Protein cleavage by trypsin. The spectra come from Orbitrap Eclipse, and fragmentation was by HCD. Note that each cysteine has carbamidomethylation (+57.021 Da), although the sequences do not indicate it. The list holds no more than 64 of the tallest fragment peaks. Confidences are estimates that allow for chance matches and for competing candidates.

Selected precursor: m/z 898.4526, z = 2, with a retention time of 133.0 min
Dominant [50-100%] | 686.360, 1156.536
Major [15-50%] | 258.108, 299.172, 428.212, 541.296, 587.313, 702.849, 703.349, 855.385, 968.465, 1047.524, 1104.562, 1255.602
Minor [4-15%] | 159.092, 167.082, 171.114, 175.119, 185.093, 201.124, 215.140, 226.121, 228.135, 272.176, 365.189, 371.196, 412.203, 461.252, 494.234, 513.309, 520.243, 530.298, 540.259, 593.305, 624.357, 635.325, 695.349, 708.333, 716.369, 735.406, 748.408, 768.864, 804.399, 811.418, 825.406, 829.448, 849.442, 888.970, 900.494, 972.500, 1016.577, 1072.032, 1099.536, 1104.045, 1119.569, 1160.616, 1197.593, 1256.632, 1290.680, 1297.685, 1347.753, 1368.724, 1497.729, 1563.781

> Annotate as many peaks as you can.
  171.114 b2
  299.172 b3
  365.189 y3
  371.196 internal-QEL
  428.212 b4
  494.234 y4
  541.296 b5
  593.305 y5
  708.333 y6
  804.399 y14-H2O++
  811.418 b8-NH3
  855.385 y7
  968.465 y8
  1099.536 y9
  1156.536 y10
  1255.602 y11
  1497.729 y13

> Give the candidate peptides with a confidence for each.
  AVQELVGMIFDVESMK [very high]